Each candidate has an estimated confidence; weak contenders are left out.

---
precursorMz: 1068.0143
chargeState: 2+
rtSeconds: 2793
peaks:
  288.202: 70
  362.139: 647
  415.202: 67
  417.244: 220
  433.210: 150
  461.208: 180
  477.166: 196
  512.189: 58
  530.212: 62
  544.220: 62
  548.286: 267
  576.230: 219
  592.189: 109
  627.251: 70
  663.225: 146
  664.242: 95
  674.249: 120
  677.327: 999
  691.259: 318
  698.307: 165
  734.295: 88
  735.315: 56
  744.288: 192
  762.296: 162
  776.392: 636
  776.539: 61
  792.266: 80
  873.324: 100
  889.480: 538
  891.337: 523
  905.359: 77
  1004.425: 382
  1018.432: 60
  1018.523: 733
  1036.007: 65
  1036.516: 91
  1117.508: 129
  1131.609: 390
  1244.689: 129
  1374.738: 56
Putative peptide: VDM(ox)VDDAELLELVEMEIR [99%]
Elemental formula: C90H151N21O34S2
Precursor mass error: -1.6 ppm
Measured neutral mass: 2134.014 Da
Stretches of unproven order: V1-M3, I17-R18
Ion assignments: 677.327: y5+ | 1018.523: y8+ | 362.139: b3+ | 776.392: y6+ | 889.480: y7+ | 891.337: b8+ | 1131.609: y9+ | 1004.425: b9+ | 691.259: b6+ | 548.286: y4+ | 417.244: y3+ | 576.230: b5+ | 477.166: internal-DM(ox)VD | 744.288: b7-H2O+ | 461.208: b4+ | 762.296: b7+ | 433.210: a4+ | 1117.508: b10+ | 1244.689: y10+ | 873.324: b8-H2O+ | 288.202: y2+

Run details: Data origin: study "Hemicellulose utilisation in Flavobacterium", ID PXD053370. The specimen is from Flavobacterium sp. F52. Conditions of this sample: strain: DSM2064 (UW101); material: whole cells; medium: minimal A medium with xyloglucan. Digested with trypsin. Instrument used: Orbitrap Fusion.